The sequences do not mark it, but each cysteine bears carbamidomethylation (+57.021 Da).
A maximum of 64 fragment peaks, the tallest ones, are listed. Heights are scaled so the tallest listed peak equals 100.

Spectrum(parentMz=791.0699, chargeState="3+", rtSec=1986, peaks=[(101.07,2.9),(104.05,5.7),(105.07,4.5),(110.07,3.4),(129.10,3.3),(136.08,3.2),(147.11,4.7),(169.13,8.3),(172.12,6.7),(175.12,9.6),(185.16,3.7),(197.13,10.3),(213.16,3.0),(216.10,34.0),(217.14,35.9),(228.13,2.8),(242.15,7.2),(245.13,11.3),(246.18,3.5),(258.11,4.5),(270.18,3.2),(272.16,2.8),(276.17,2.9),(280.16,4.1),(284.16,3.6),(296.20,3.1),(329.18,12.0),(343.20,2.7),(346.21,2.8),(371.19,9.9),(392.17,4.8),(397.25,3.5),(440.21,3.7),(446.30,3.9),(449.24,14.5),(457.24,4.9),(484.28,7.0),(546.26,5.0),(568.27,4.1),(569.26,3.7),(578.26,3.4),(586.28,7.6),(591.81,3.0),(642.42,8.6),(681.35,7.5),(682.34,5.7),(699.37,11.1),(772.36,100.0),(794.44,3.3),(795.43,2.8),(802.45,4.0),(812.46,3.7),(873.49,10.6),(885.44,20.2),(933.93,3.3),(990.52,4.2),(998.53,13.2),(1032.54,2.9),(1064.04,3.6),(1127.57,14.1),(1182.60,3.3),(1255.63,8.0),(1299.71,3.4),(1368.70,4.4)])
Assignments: 147.11 -> y1 +K | 246.18 -> y2 +V | 446.30 -> y4 +TV | 642.42 -> y6 +PV | 802.45 -> y7 +C | 873.49 -> y8 +A | 1299.71 -> y12 | 990.52 -> y19^2 | 1064.04 -> y20^2 +M[Oxidation] | 245.13 -> b2 +MI | 392.17 -> b3 +M[Oxidation] | 586.28 -> b11^2 | 129.10 -> y1-18 | 217.14 -> a2 | 397.25 -> int(PVTV) | 104.05 -> Imm-M | 110.07 -> Imm-H
Peptide: MIM[Oxidation]GSVSNHVVNNVACPVTVVK
Confidence: 0.90
Modified residues: oxidation on M3
Formula: C100H171N29O31S3
Calculated monoisotopic mass: 2370.1858 Da
Matched intensity: 23%
Bonds covered: 10 of 21
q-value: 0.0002
Protein match: (thale cress) hypothetical protein (At3g17020, A0A384KJY5)
Taxon: Arabidopsis thaliana
Observed mass: 2370.188 Da
Order not fixed by the main ion series: M1-I2, G4-V10, N12-V14, P17-V18, T19-V20

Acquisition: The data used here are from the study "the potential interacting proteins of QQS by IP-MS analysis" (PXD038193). Biological source: Arabidopsis thaliana. The sample: material: anthers; time: flower stage 12-15; genotype: wild type; extract: anti-FLAG immunoprecipitation. Digestion enzyme: trypsin. Acquisition details: instrument LTQ, fragmentation HCD.